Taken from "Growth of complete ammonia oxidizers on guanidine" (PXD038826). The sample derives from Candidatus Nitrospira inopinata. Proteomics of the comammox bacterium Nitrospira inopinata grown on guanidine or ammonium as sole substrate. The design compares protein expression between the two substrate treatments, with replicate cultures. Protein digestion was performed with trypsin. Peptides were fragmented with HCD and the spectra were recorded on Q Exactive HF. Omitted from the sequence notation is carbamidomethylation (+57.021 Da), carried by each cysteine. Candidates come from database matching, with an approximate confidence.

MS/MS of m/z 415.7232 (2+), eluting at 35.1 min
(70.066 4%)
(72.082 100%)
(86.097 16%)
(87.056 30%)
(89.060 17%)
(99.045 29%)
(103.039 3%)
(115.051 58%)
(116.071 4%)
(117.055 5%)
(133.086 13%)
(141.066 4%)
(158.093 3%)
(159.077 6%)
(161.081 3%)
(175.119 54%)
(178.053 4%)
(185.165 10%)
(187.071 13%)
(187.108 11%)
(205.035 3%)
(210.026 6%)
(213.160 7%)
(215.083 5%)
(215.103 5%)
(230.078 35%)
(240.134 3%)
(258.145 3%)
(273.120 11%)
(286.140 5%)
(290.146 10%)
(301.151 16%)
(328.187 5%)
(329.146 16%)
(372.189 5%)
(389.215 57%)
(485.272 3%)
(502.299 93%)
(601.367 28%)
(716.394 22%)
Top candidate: (carb)-ADVLVDR
Probability: 70%
Runners-up: (carb)-ADVIVDR (20%)
Leucine and isoleucine cannot be told apart here.
Fragment assignments, taking the likeliest candidate:
72.082: immonium V
86.097: immonium L/I
87.056: a1
115.051: b1
158.093: y1-NH3
175.119: y1
185.165: int. VL-CO
187.108: int. DV-CO
213.160: int. VL
215.103: int. DV
230.078: b2
273.120: y2-NH3
290.146: y2
301.151: a3
328.187: int. DVL
329.146: b3
372.189: y3-NH3
389.215: y3
485.272: y4-NH3
502.299: y4
601.367: y5
716.394: y6